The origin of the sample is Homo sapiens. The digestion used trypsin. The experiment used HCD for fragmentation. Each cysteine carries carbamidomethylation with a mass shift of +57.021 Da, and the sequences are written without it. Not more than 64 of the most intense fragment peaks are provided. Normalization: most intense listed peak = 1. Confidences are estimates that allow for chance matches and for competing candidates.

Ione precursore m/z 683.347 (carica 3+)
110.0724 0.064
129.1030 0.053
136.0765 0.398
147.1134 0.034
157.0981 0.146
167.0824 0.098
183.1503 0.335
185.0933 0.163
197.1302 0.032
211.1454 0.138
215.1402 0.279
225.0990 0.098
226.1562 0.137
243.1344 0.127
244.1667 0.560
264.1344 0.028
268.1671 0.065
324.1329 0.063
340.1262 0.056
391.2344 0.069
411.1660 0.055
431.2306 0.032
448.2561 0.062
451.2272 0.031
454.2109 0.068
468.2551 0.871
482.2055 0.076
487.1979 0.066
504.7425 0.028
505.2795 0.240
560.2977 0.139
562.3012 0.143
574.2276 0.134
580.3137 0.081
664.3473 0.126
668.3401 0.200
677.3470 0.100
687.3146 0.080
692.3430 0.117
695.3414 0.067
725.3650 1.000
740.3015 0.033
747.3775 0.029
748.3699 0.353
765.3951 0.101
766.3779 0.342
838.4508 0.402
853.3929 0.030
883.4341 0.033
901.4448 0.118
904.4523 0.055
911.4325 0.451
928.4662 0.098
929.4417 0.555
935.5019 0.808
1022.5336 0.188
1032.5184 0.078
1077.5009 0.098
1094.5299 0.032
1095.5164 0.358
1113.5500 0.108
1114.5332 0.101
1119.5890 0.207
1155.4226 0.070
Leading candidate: EIISHN[+0.9840]AYPSPLGYGGFPK
Probability correct: 99%
Also possible: none in contention
Molecular formula: C96H138N22O28
Share of listed intensity explained: 86%
Backbone bonds with an ion: 15 of 18
Observed mass: 2047.019 Da
Ion assignments: 110.0724: imm H, 129.1030: y1-H2O, 136.0765: imm Y, 147.1134: y1, 157.0981: int. PS-CO, 167.0824: int. PS-H2O, 183.1503: int. PL-CO, 185.0933: int. PS, 211.1454: int. PL, 215.1402: a2, 225.0990: int. SH, 226.1562: y2-H2O, 243.1344: b2, 244.1667: y2, 268.1671: int. PLG, 324.1329: int. HN[+0.9840]A, 340.1262: int. SHN[+0.9840], 391.2344: y3, 411.1660: int. SHN[+0.9840]A, 431.2306: y4-NH3, 448.2561: y4, 468.2551: y9^2, 487.1979: int. HN[+0.9840]AY, 504.7425: b9-H2O^2, 505.2795: y5, 560.2977: y11^2, 562.3012: b5-H2O, 580.3137: b5, 668.3401: y6, 677.3470: y13^2, 695.3414: b6, 725.3650: y7, 748.3699: b7-H2O, 766.3779: b7, 838.4508: y8, 901.4448: a8, 911.4325: b8-H2O, 929.4417: b8, 935.5019: y9, 1022.5336: y10, 1095.5164: b10-H2O, 1119.5890: y11